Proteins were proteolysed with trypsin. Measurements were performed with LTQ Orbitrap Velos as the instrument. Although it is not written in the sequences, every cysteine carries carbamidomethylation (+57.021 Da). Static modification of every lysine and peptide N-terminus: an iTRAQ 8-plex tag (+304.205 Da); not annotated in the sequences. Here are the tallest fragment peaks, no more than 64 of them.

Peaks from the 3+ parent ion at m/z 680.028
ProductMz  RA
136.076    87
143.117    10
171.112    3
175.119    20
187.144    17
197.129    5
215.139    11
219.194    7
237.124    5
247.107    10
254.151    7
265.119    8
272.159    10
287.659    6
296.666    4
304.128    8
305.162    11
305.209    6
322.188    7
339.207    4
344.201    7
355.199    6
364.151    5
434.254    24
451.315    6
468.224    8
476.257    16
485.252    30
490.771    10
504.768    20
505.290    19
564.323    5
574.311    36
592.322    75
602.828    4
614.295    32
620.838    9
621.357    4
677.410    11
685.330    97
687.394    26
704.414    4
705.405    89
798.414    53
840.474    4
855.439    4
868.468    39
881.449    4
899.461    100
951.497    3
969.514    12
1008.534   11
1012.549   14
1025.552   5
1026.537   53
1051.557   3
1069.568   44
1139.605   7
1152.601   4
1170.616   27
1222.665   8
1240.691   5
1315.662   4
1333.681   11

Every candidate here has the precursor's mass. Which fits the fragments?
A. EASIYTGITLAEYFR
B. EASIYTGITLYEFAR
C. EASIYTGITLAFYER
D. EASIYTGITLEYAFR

A. The b and y ion matches total 20 for A, 17 for B, 18 for C and 18 for D.

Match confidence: high
Peak labels:
ion	m/z
imm(Y)	136.076
int(GI-CO)	143.117
int(GI)	171.112
y1+	175.119
int(IT-CO)	187.144
int(IT-H2O)	197.129
int(IT)	215.139
int(YT-CO)	237.124
int(YT-H2O)	247.107
int(ASI-H2O)	254.151
int(YT)	265.119
int(ASI)	272.159
y2-NH3+	305.162
y2+	322.188
int(AEY)	364.151
b1+	434.254
y3-NH3+	468.224
y3+	485.252
b2+	505.290
a3+	564.323
b3-H2O+	574.311
b3+	592.322
y4+	614.295
a4+	677.410
y5+	685.330
b4-H2O+	687.394
b4+	705.405
y6+	798.414
a5+	840.474
b5+	868.468
y7-H2O+	881.449
y7+	899.461
b6-H2O+	951.497
b6+	969.514
b7-H2O+	1008.534
y8+	1012.549
b7+	1026.537
y9-H2O+	1051.557
y9+	1069.568
b8+	1139.605
y10-H2O+	1152.601
y10+	1170.616
b9-H2O+	1222.665
b9+	1240.691
y11-H2O+	1315.662
y11+	1333.681